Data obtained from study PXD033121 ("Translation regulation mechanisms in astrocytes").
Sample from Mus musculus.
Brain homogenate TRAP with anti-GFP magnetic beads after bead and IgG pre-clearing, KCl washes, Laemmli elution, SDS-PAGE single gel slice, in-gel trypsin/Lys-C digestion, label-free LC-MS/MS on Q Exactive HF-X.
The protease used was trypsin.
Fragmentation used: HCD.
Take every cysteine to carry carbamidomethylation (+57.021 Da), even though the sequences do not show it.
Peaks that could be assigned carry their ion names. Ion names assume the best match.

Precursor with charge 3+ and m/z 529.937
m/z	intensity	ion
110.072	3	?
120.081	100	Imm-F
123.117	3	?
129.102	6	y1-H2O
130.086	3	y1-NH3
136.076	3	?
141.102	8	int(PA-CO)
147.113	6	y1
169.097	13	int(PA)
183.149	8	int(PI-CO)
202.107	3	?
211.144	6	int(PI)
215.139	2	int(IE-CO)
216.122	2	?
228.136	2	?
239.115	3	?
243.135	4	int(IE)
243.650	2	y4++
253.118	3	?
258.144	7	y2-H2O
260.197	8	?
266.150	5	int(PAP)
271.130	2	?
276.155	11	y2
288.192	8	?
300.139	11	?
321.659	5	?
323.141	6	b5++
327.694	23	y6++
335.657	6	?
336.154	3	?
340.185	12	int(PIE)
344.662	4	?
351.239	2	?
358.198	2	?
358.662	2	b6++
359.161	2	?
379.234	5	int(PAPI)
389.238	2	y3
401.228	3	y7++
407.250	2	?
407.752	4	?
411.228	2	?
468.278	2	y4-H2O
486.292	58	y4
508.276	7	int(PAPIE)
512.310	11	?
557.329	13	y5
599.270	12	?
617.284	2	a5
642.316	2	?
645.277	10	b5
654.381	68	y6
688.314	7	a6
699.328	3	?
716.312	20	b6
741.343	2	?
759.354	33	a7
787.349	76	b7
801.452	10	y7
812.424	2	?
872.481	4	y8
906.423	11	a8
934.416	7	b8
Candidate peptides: {"CRVNS[Formyl]AAFPAPIEK": 0.55, "[Formyl]-CRVNSAAFPAPIEK": 0.30}
These differ only in where the modification sits.